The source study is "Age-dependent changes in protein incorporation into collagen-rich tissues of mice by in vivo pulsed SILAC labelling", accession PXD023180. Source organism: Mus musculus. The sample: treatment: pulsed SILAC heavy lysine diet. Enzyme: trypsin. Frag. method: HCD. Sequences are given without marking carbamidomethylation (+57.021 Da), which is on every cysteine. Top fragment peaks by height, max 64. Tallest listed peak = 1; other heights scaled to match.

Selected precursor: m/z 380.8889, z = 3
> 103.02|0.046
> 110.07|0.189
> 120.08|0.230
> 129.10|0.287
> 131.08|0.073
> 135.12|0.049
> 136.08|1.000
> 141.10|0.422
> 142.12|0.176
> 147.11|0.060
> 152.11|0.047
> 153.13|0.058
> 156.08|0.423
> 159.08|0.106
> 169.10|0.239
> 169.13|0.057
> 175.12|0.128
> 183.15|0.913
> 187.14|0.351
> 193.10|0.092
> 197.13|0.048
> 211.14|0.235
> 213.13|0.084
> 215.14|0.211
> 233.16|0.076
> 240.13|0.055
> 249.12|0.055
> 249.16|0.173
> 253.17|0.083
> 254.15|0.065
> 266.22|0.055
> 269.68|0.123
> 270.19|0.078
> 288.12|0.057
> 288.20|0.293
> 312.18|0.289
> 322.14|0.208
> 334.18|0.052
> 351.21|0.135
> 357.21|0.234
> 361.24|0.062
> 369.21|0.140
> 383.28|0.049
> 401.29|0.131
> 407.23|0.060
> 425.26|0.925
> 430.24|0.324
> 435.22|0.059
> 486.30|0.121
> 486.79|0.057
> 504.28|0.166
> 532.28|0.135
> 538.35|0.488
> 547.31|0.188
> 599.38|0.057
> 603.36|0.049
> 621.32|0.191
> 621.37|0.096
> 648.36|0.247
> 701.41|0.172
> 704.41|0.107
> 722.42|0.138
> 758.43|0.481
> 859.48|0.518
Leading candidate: APITGYIIRH (prob. 99%)
Molecular formula: C53H85N15O13; Precursor mass error: -0.2 ppm; Backbone bonds with an ion: 9 of 9; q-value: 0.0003; Source protein: Fibronectin (Fn1, P11276); Location: 1473-1482; Observed mass: 1139.645 Da
Fragment ions:
> 103.02|0.046 [n/a]
> 110.07|0.189 [H immonium]
> 120.08|0.230 [n/a]
> 129.10|0.287 [n/a]
> 131.08|0.073 [internal TG-CO]
> 135.12|0.049 [n/a]
> 136.08|1.000 [Y immonium]
> 141.10|0.422 [a2]
> 142.12|0.176 [n/a]
> 147.11|0.060 [n/a]
> 152.11|0.047 [n/a]
> 153.13|0.058 [n/a]
> 156.08|0.423 [y1]
> 159.08|0.106 [internal TG]
> 169.10|0.239 [b2]
> 169.13|0.057 [n/a]
> 175.12|0.128 [n/a]
> 183.15|0.913 [internal PI-CO]
> 187.14|0.351 [internal IT-CO]
> 193.10|0.092 [n/a]
> 197.13|0.048 [internal IT-H2O]
> 211.14|0.235 [internal PI]
> 213.13|0.084 [y3++]
> 215.14|0.211 [internal IT]
> 233.16|0.076 [n/a]
> 240.13|0.055 [n/a]
> 249.12|0.055 [n/a]
> 249.16|0.173 [n/a]
> 253.17|0.083 [n/a]
> 254.15|0.065 [n/a]
> 266.22|0.055 [n/a]
> 269.68|0.123 [y4++]
> 270.19|0.078 [internal IR]
> 288.12|0.057 [n/a]
> 288.20|0.293 [n/a]
> 312.18|0.289 [y2]
> 322.14|0.208 [internal TGY]
> 334.18|0.052 [internal GYI]
> 351.21|0.135 [y5++]
> 357.21|0.234 [y9+++]
> 361.24|0.062 [n/a]
> 369.21|0.140 [internal PITG]
> 383.28|0.049 [internal IIR]
> 401.29|0.131 [n/a]
> 407.23|0.060 [n/a]
> 425.26|0.925 [y3]
> 430.24|0.324 [y7++]
> 435.22|0.059 [internal ITGY]
> 486.30|0.121 [n/a]
> 486.79|0.057 [y8++]
> 504.28|0.166 [n/a]
> 532.28|0.135 [internal PITGY]
> 538.35|0.488 [y4]
> 547.31|0.188 [n/a]
> 599.38|0.057 [n/a]
> 603.36|0.049 [n/a]
> 621.32|0.191 [n/a]
> 621.37|0.096 [n/a]
> 648.36|0.247 [n/a]
> 701.41|0.172 [y5]
> 704.41|0.107 [n/a]
> 722.42|0.138 [n/a]
> 758.43|0.481 [y6]
> 859.48|0.518 [y7]